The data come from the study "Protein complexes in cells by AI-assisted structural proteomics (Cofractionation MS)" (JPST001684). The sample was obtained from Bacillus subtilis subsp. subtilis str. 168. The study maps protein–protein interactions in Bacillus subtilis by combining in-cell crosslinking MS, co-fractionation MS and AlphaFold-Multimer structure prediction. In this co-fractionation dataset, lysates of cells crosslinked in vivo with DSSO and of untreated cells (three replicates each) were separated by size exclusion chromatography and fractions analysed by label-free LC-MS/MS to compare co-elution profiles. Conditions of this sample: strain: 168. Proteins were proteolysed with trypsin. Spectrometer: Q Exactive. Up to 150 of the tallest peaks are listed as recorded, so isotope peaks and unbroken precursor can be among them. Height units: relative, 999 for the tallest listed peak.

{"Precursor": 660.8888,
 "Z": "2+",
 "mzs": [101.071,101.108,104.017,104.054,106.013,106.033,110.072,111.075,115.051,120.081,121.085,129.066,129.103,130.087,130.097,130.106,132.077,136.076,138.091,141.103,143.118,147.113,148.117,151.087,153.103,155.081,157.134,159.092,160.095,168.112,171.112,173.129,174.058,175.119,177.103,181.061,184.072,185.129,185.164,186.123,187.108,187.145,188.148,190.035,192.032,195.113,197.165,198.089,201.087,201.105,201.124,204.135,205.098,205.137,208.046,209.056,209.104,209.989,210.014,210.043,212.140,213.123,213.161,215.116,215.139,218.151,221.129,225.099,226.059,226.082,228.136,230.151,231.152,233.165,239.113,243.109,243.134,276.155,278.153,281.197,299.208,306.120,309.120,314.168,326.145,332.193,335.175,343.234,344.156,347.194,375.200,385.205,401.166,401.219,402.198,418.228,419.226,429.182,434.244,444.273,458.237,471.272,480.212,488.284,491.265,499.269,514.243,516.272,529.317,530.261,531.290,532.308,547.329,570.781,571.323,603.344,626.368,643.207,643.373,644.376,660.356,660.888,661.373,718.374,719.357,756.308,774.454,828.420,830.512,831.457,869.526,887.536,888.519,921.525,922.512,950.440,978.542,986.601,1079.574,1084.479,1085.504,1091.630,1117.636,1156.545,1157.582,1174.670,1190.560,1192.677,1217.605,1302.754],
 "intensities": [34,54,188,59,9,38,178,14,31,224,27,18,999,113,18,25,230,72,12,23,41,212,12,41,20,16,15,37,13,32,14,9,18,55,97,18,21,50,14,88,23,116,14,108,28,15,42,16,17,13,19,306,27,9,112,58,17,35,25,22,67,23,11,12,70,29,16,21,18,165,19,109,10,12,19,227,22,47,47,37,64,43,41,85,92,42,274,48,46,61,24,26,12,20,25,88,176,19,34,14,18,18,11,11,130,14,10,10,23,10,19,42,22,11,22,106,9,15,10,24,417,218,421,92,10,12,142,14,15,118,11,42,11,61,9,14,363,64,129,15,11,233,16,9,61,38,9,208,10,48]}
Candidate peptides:
* KTIGFIGLGVMGK, probability 99%
Modified residues: none
Monoisotopic mass: 1319.7635 Da
Precursor mass error: -0.4 ppm
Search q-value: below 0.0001
Protein: Uncharacterized oxidoreductase YkwC (ykwC, O34948)
Protein positions: 3-15
Observed mass: 1319.763 Da
Order not shown by the fragments: I6-L8
Explained peaks:
* 147.113 = y1
* 204.135 = y2
* 335.175 = y3
* 434.244 = y4
* 491.265 = y5
* 774.454 = y8
* 921.525 = y9
* 978.542 = y10
* 1091.630 = y11
* 1192.677 = y12
* 230.151 = b2
* 343.234 = b3
* 547.329 = b5
* 830.512 = b8
* 887.536 = b9
* 444.273 = b9 2+
* 986.601 = b10
* 1117.636 = b11
* 1174.670 = b12
* 129.103 = y1-H2O
* 130.087 = y1-NH3
* 186.123 = y2-H2O
* 187.108 = y2-NH3
* 212.140 = b2-H2O
* 213.123 = b2-NH3
* 529.317 = b5-H2O
* 869.526 = b9-H2O
* 101.108 = a1
* 660.888 = p 2+
* 228.136 = int(GLG)
* 375.200 = int(GFIG)
* 401.219 = int(LGVM)
* 104.054 = immonium M
* 120.081 = immonium F
* 121.085 = immonium F isotope
* 130.106 = y1-H2O isotope
* 148.117 = y1 isotope
* 205.137 = y2 isotope
* 231.152 = b2 isotope